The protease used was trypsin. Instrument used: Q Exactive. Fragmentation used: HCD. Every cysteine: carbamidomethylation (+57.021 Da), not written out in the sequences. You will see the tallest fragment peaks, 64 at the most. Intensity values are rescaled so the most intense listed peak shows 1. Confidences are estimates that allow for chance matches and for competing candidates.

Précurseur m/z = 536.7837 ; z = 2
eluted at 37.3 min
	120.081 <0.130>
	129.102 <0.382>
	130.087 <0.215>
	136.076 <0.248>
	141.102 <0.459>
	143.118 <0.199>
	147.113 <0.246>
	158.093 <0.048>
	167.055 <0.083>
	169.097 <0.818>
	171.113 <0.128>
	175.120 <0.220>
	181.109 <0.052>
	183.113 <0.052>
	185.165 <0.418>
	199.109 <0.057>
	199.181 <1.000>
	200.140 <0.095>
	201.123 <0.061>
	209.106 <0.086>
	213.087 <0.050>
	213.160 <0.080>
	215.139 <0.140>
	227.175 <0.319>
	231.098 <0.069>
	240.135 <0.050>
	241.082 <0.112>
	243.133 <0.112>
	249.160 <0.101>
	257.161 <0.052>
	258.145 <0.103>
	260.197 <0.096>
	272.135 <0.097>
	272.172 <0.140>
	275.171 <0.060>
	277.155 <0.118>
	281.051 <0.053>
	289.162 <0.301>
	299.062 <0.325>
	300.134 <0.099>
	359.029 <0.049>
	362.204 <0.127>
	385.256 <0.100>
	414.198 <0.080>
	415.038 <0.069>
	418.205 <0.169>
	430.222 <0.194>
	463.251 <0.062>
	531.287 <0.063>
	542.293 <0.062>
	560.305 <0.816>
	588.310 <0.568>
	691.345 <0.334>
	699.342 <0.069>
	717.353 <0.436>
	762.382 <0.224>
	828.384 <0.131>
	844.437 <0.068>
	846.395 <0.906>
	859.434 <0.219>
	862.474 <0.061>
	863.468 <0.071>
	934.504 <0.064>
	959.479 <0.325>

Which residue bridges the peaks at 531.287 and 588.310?
The observed gap, 57.023, agrees with the residue mass of glycine (G), 57.021.

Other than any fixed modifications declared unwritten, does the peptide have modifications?
Nope.

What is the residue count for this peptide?
Residue count: 9.

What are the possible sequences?
* ILEEGLENR: 0.99

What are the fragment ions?
175.12 y(1)
289.16 y(2)
418.21 y(3)
531.29 y(4)
588.31 y(5)
717.35 y(6)
846.40 y(7)
959.48 y(8)
227.18 b(2)
158.09 y(1)-NH3
272.14 y(2)-NH3
699.34 y(6)-H2O
828.38 y(7)-H2O
199.18 a(2)
414.20 int GLEN

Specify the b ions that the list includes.
b2.

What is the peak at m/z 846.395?
m/z 846.395 = y(7); the last 7 residues (EEGLENR), charge 1+.

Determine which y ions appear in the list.
y1, y2, y3, y4, y5, y6, y7 and y8.

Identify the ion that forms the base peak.
At m/z 199.181 the ion is a(2), which denotes the first 2 residues (IL), charge 1+, minus CO.